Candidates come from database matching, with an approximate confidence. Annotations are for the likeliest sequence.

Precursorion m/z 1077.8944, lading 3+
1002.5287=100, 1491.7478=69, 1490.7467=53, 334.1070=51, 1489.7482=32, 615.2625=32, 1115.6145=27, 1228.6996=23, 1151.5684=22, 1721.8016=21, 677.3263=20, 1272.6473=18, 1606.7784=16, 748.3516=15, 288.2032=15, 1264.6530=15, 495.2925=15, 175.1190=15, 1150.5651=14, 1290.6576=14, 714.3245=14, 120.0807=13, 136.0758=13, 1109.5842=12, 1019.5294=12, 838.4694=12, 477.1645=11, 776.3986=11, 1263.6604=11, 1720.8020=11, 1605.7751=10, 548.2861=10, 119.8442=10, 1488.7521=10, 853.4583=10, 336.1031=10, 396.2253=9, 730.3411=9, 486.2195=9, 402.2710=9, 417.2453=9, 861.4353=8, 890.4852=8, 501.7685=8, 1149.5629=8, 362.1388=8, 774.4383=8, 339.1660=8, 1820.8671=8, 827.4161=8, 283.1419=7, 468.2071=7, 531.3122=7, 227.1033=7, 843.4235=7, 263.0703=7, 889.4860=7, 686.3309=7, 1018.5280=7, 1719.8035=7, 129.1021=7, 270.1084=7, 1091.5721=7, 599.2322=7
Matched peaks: 1002.5287 (y9); 615.2625 (internal PGTTEE); 1115.6145 (y10); 1228.6996 (y11); 1272.6473 (b12-H2O); 495.2925 (b5); 1290.6576 (b12); 136.0758 (Imm-Y); 1109.5842 (b11-H2O); 838.4694 (b8); 396.2253 (b4); 486.2195 (internal PGTTE); 501.7685 (y9^2+); 774.4383 (y7); 283.1419 (b3); 129.1021 (y1-H2O)
Peptide candidates:
#1 PGQLVTLESTTYPGTTEEVILPMLEQSGLK (0.90)
Modified residues: none
Chemical formula: C143H235N33O49S
Intensity explained: 32%
Bonds covered: 9 of 29
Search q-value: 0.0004
Measured neutral mass: 3230.661 Da

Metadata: Digestion protease: trypsin. Peptides were fragmented with HCD and the spectra were recorded on Orbitrap Exploris 480.